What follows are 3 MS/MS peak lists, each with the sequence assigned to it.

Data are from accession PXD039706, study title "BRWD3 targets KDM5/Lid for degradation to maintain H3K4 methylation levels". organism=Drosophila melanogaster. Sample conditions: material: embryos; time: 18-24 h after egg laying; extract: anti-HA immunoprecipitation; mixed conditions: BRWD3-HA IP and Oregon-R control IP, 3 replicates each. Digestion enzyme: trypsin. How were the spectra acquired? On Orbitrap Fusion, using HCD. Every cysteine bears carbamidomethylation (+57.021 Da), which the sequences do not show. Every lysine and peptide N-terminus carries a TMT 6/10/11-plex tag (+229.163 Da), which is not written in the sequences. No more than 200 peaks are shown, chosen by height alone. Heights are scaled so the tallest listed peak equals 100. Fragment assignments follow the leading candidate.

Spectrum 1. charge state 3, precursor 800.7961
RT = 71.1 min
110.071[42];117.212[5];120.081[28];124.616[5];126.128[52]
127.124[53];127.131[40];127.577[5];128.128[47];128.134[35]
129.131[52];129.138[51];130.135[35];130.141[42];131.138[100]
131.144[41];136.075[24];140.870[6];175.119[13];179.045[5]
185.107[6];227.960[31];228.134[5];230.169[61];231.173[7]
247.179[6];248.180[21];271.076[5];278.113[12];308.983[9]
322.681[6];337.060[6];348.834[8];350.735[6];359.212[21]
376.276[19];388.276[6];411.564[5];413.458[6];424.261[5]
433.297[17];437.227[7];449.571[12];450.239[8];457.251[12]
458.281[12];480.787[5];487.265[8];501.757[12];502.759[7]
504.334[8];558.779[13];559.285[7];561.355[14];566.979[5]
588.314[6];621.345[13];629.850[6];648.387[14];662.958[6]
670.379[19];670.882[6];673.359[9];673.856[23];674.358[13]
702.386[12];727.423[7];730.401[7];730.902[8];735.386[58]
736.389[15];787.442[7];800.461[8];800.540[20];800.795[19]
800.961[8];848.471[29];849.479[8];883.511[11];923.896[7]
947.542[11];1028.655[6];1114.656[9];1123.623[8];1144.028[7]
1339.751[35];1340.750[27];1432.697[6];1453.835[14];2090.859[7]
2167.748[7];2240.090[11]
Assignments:
y1 +R 175.119
y4 +PGQ 457.251
y10 1339.751
y10++ 670.379
b1 +E 359.212
b2 +V 458.281
b3 +Y 621.345
b4 +N 735.386
b5 +I 848.471
b6 +V 947.542
precursor+++ 800.461
int(PEGELK) 883.511
imm(Y) 136.075
tag ion 230.169
reporter ion 126.128
reporter ion 127.124
reporter ion 127.131
reporter ion 128.128
reporter ion 128.134
reporter ion 129.131
reporter ion 129.138
reporter ion 130.135
reporter ion 130.141
reporter ion 131.138
reporter ion 131.144
tag ion iso1 231.173
y10++ iso1 670.882
b4 iso1 736.389
precursor+++ iso1 800.795
b5 iso1 849.479
y10 iso1 1340.750
Proposed peptide: EVYNIVLPEGELKPGQR selected as M+1, secure, 99%
Matched intensity: 61%

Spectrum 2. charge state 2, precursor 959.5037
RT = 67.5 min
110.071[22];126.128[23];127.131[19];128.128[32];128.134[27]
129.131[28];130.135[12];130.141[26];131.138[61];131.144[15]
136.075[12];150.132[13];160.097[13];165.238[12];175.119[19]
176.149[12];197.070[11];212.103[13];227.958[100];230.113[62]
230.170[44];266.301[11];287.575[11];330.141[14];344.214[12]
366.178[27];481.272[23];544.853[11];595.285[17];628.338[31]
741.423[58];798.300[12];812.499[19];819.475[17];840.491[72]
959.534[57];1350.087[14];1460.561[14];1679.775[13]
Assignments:
y2 +PN 230.113
y6 595.285
b1 +N 344.214
b2 +H 481.272
b3 +F 628.338
b4 +L 741.423
b5 +V 840.491
y2-H2O 212.103
a5 812.499
int(PGPN) 366.178
imm(H) 110.071
tag ion 230.170
reporter ion 126.128
reporter ion 127.131
reporter ion 128.128
reporter ion 128.134
reporter ion 129.131
reporter ion 130.135
reporter ion 130.141
reporter ion 131.138
reporter ion 131.144
Proposed peptide: NHFLVPDASLPGPNPN, probable, 90%
Matched intensity: 64%

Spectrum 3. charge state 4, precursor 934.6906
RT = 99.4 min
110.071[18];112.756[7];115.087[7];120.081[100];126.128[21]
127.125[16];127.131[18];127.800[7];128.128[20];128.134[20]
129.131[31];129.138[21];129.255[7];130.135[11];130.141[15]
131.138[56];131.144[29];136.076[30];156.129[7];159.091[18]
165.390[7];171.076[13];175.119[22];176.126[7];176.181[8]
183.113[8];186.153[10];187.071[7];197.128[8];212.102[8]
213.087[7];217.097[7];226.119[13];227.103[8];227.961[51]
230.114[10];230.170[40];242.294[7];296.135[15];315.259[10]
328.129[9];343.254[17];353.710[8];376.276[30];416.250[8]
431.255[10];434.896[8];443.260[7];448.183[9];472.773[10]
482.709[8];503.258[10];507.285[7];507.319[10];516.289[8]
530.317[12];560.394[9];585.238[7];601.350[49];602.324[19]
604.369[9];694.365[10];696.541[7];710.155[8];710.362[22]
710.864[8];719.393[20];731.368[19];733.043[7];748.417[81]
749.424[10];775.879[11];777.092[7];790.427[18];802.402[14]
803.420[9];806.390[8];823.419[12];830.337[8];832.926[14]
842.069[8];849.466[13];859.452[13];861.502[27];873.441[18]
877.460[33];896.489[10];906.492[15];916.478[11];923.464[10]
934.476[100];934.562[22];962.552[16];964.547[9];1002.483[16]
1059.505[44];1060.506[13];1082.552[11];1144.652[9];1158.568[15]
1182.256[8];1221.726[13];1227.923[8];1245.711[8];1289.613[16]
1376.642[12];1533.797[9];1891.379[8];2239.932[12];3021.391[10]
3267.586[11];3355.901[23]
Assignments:
y1 +R 175.119
y4 +AQE 503.258
y5 +V 602.324
y6 +E 731.368
y7 +A 802.402
y8 +A 873.441
y9 +E 1002.483
y10 +G 1059.505
y11 +V 1158.568
y12 +M 1289.613
y13 +S 1376.642
b4 530.317
b5 +A 601.350
b6 +F 748.417
b7 +I 861.502
b8 +T 962.552
b10-H2O 1144.652
b11-H2O 1245.711
int(TGA-H2O) 212.102
int(TGA) 230.114
imm(F) 120.081
tag ion 230.170
reporter ion 126.128
reporter ion 127.125
reporter ion 127.131
reporter ion 128.128
reporter ion 128.134
reporter ion 129.131
reporter ion 129.138
reporter ion 130.135
reporter ion 130.141
reporter ion 131.138
reporter ion 131.144
b6 iso1 749.424
y10 iso1 1060.506
Proposed peptide: ATGAAFITSLTNMDGEESFDASMVGEAAEVAQER selected as M+1, probable, 90%
Matched intensity: 46%